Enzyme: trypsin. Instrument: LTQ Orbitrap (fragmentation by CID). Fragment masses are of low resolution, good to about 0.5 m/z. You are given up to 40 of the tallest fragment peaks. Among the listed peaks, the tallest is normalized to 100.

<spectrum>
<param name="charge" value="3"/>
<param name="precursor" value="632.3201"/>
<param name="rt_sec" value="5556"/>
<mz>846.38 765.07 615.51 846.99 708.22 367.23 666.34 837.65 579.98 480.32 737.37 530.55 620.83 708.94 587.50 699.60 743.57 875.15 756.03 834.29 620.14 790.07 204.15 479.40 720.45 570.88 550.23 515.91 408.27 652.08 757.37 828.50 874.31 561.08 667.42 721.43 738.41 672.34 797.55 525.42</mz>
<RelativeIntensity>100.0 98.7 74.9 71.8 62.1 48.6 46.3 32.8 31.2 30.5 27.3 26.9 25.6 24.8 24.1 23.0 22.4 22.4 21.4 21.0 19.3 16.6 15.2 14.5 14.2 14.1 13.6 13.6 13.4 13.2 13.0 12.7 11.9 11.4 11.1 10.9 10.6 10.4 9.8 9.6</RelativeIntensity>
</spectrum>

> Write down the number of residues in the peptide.
It has 17 residues.

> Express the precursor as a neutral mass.
The neutral mass is 1893.938 Da, from (m/z − 1.00728) × 3.

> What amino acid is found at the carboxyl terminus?
Lysine, symbol K.

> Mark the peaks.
[(204.15, "y2"), (367.23, "y3"), (480.32, "y4"), (666.34, "y5"), (737.37, "y6"), (757.37, "b7"), (828.50, "b8"), (515.91, "b10^2+"), (579.98, "b11^2+"), (615.51, "b12^2+"), (708.22, "b13^2+"), (765.07, "b14^2+"), (846.38, "b15^2+"), (875.15, "b16^2+"), (525.42, "y9-H2O^2+"), (570.88, "b11-H2O^2+"), (699.60, "b13-H2O^2+"), (756.03, "b14-H2O^2+"), (837.65, "b15-H2O^2+"), (667.42, "y5 M+1"), (738.41, "y6 M+1")]

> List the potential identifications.
#1 GRLIDAMADSQAWLYGK (prob. 0.99)

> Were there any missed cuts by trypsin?
Uncut after R2; total 1.

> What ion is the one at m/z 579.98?
That's b11^2+ at m/z 579.98, in other words the first 11 residues (GRLIDAMADSQ), charge 2+.